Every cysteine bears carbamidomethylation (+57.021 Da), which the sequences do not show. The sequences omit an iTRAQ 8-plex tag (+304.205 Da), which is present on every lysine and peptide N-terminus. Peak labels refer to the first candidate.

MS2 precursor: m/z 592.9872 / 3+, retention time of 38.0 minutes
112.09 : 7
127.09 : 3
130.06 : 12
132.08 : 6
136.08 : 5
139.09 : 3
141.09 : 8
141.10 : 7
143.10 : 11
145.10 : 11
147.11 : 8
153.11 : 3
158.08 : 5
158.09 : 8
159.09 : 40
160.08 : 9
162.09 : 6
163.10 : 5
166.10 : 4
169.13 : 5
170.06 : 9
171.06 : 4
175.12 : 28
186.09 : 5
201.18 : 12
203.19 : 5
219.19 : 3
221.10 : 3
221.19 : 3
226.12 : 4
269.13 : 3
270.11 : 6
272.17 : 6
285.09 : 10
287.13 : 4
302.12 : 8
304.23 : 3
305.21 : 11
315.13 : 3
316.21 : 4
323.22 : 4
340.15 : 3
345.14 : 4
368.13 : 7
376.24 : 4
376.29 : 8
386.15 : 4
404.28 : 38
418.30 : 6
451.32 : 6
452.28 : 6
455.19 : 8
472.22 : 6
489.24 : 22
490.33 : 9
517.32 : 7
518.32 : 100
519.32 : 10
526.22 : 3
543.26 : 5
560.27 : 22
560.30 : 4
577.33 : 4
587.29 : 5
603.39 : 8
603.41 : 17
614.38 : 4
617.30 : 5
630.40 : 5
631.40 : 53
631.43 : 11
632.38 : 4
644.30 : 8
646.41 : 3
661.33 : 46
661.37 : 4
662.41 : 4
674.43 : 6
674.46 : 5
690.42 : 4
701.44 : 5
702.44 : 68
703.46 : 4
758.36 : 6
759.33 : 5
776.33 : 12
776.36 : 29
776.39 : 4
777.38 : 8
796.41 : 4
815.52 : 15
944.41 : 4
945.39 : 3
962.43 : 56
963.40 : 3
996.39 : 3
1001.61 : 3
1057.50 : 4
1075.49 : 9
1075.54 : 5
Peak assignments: 112.09 = imm(R-NH3); 158.09 = y1-NH3; 159.09 = imm(W); 175.12 = y1; 186.09 = int. GQ; 287.13 = y2-NH3; 302.12 = int. WD; 345.14 = int. DTAG; 376.29 = a1; 404.28 = b1; 472.22 = y4-NH3; 489.24 = y4; 490.33 = a2; 518.32 = b2; 543.26 = y5-NH3; 560.27 = y5; 603.41 = a3; 614.38 = b3-NH3; 631.40 = b3; 644.30 = y6-NH3; 661.33 = y6; 702.44 = b4; 758.36 = y7-H2O; 759.33 = y7-NH3; 776.36 = y7; 815.52 = b5; 944.41 = y8-H2O; 945.39 = y8-NH3; 962.43 = y8; 1001.61 = b6; 1057.50 = y9-H2O
Leading candidate: VNLAIWDTAGQER [99%]
Backbone bonds with an ion: 10 of 12
Protein's organism: Mus musculus

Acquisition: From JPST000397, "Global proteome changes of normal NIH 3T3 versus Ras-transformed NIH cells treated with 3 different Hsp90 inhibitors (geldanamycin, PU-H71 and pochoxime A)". Biological source: Mus musculus. Sample conditions: material: cultured fibroblast cells; time: 24 h treatment; medium: DMEM with 10% fetal bovine serum; mixed in run: normal NIH-3T3 and Ras-transformed NIH-3T3 cells treated with vehicle (DMSO), geldanamycin, PU-H71 or pochoxime A. Cleaved with trypsin. The spectra were recorded on TripleTOF 5600.